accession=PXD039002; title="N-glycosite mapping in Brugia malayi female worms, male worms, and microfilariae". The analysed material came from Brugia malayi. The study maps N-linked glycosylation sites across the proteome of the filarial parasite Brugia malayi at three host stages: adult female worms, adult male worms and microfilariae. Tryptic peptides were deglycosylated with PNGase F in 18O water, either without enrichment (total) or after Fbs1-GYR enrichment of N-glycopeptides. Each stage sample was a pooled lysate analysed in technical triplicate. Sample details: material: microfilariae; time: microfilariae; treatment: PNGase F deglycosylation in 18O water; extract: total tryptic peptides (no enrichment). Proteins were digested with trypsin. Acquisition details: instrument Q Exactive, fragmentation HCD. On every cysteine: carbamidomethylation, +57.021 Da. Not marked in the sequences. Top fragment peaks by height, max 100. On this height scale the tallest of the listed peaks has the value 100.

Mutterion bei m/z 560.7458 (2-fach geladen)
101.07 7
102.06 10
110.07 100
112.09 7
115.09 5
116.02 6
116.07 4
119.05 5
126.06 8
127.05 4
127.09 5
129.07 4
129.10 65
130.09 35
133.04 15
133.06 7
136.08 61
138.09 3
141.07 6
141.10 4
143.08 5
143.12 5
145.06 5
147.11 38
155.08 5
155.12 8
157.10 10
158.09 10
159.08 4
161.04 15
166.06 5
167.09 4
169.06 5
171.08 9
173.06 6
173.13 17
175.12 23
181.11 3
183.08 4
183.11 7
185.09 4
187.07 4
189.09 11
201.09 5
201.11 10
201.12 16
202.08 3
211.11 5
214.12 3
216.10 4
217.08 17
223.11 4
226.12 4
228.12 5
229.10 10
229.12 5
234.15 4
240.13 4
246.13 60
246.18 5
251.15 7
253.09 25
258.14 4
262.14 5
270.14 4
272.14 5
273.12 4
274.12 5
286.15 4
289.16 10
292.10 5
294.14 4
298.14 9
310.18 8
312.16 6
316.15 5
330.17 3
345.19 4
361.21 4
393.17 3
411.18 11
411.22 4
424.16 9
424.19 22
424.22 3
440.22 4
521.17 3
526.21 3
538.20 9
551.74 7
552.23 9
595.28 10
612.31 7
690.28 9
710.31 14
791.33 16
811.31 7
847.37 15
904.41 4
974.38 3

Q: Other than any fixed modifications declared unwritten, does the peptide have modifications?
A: Negative.

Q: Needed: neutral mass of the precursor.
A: It comes to 1119.477 Da, via (m/z − 1.00728) × 2.

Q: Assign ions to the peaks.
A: 110.07 is H immonium; 129.10 is y1-H2O; 130.09 is y1-NH3; 133.04 is a1; 136.08 is Y immonium; 145.06 is internal DG-CO; 147.11 is y1; 173.06 is internal DG; 246.13 is a2; 251.15 is internal IH; 253.09 is internal HD; 274.12 is b2; 310.18 is y2; 393.17 is b3-H2O; 411.18 is b3; 424.16 is internal HDGN; 424.19 is y7^2; 424.22 is y3; 526.21 is b4; 551.74 is prec-H2O^2; 552.23 is prec-NH3^2; 595.28 is y5; 710.31 is y6; 811.31 is b7; 847.37 is y7; 974.38 is b8

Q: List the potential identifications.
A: {"CIHDGNNYK": "98%"}